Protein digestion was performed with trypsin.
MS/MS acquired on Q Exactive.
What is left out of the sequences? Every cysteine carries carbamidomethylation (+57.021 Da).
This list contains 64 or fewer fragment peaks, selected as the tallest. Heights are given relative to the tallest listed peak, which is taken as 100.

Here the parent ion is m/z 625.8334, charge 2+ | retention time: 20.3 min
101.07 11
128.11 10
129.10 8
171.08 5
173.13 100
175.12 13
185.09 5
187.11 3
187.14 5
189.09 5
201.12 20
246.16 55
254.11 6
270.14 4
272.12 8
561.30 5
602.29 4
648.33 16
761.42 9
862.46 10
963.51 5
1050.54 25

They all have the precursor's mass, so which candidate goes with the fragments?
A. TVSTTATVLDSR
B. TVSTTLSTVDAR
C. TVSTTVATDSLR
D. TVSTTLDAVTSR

The answer is B. Matched b and y ions per candidate: 6 for A, 9 for B, 6 for C and 7 for D.

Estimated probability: 99%
Assignments: 171.08 internal ST-H2O; 173.13 a2; 175.12 y1; 187.11 internal VS; 189.09 internal ST; 201.12 b2; 246.16 y2; 270.14 b3-H2O; 561.30 y5; 648.33 y6; 761.42 y7; 862.46 y8; 963.51 y9; 1050.54 y10